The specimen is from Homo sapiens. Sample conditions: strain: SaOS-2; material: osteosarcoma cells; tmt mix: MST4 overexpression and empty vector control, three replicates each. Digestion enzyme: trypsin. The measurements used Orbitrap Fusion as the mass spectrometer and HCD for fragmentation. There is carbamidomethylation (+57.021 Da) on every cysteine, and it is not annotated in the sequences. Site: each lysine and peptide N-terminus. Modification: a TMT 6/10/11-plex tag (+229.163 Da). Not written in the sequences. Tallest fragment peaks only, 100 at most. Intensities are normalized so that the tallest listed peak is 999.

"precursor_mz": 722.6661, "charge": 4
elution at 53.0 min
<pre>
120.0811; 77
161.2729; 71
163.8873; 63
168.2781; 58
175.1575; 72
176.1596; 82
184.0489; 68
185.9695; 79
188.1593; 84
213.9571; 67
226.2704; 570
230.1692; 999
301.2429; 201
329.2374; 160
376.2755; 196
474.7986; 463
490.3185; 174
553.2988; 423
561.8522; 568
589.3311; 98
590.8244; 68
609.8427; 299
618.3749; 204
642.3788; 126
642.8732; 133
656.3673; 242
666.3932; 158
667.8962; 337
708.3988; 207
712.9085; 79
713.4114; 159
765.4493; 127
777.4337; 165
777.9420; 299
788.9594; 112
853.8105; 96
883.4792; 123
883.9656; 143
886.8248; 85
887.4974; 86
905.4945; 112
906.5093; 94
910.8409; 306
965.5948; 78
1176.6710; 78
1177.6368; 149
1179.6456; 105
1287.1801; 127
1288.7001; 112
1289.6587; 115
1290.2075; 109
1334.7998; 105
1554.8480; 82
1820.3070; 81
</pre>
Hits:
1. VFKDFSELEPDKFQNK (confident, 99%)
Monoisotopic mass: 2886.6303 Da | Mass error: +1.7 ppm | Explained intensity: 52% | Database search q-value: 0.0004 | Species: Homo sapiens | Measured neutral mass: 2886.635 Da | Stretches of unproven order: F2-D4, F5-E7, P10-D11
Fragment ions: 376.28 [y1], 490.32 [y2], 618.37 [y3], 765.45 [y4], 561.85 [y5^2+], 1334.80 [y7], 667.90 [y7^2+], 788.96 [y9^2+], 853.81 [y15^3+], 329.24 [b1], 474.80 [b4^2+], 656.37 [b7^2+], 712.91 [b8^2+], 777.43 [b9^2+], 883.48 [b11^2+], 708.40 [b12^3+], 301.24 [a1], 120.08 [Imm-F], 230.17 [whole tag], 777.94 [b9^2+ 13C]